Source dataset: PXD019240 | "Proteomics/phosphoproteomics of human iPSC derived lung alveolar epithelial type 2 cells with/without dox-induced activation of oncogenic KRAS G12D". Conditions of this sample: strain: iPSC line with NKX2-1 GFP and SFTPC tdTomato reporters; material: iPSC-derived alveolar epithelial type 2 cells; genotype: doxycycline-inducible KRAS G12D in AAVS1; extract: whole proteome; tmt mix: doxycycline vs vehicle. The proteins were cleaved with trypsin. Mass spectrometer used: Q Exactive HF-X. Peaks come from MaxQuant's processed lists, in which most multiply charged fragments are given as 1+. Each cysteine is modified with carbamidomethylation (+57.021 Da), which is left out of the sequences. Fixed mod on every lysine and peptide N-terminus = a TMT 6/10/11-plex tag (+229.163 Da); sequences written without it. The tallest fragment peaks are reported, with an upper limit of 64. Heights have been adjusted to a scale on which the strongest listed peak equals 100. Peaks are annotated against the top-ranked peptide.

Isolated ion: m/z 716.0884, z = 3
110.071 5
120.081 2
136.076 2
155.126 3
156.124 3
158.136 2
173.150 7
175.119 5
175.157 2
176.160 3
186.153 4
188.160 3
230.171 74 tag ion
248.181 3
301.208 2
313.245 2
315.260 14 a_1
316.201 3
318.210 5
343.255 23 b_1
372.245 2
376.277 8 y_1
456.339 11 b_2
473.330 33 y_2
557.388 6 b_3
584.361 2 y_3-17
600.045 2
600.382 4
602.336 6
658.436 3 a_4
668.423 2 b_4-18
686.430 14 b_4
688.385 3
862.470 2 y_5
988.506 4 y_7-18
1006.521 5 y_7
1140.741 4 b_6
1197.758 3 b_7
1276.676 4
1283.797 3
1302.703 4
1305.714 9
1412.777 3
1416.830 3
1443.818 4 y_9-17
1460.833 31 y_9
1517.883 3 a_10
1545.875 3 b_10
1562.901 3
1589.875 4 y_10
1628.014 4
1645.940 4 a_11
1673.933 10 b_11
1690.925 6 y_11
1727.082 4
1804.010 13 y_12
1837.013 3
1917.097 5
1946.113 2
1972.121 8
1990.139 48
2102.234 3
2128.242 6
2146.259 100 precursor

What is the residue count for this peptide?
13 amino acid residues.

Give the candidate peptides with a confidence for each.
ILTEPKGSCTQPK
Match confidence: confident

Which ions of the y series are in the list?
y1, y2, y5, y7, y9, y10, y11 and y12.

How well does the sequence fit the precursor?
Since the calculated m/z is 716.0885, the error works out to -0.1 ppm.

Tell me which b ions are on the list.
b1, b2, b3, b4, b6, b7, b10 and b11.